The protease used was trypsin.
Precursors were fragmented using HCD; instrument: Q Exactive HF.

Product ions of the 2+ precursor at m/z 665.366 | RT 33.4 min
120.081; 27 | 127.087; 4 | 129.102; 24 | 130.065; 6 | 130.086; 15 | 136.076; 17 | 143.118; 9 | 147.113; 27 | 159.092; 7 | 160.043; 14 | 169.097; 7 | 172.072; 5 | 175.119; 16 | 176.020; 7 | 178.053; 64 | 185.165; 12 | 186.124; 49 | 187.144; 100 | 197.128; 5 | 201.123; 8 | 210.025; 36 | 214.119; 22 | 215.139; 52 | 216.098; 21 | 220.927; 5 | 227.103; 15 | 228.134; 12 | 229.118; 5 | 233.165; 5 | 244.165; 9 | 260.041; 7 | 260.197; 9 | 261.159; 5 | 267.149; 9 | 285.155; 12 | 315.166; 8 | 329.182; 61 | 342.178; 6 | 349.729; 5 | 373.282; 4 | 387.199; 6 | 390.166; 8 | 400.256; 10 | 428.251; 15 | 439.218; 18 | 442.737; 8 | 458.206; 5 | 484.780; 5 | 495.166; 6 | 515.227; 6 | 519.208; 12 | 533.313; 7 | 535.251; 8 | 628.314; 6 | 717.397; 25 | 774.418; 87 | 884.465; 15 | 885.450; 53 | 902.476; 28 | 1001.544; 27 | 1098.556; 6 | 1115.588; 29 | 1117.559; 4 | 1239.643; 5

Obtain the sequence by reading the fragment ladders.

The precursor at m/z 665.366 with charge 2+ has a neutral mass of 1328.717 Da.

Take water plus a proton (19.018) as the start and read the y series from the C-terminus:
y1 147.113: +128.095 = K
y2 260.197: +113.084 = L/I
y3 373.282: +113.085 = L/I
y4 533.313: +160.031 = C(+57.02)
y6 717.397: +184.084 = perhaps P + S (order unknown)
y7 774.418: +57.021 = G
y8 902.476: +128.058 = Q
y9 1001.544: +99.068 = V
y10 1115.588: +114.044 = N
MH+ - last y ion: 214.14 = perhaps L/I + T (order unknown)

b series read N-terminus first; origin at a proton (1.007):
b2 215.139: +214.132 = perhaps L/I + T (order unknown)
b3 329.182: +114.043 = N
b4 428.251: +99.069 = V

Reading, N- to C-terminus: <gap 214.132>NVQG<gap 184.084>C[+57.0215]LLK (unresolved stretches are given as masses). Read L as L or I.

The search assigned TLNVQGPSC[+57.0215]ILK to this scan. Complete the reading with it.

214.132 = TL (calculated 214.132)
184.084 = PS (calculated 184.085)
The peptide's calculated mass is 1328.712 Da.

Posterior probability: 99%
Marked peaks: 129.10 (y1-H2O); 130.09 (y1-NH3); 147.11 (y1); 186.12 (NV-CO internal); 187.14 (a2); 197.13 (b2-H2O); 214.12 (NV internal); 215.14 (b2); 228.13 (LN internal); 260.20 (y2); 285.16 (VQG internal); 329.18 (b3); 342.18 (NVQ internal); 373.28 (y3); 400.26 (a4); 428.25 (b4); 442.74 (y8-H2O²⁺); 458.21 (PSC[+57.0215]I internal); 533.31 (y4); 717.40 (y6); 774.42 (y7); 884.47 (y8-H2O); 885.45 (y8-NH3); 902.48 (y8); 1001.54 (y9); 1098.56 (y10-NH3); 1115.59 (y10)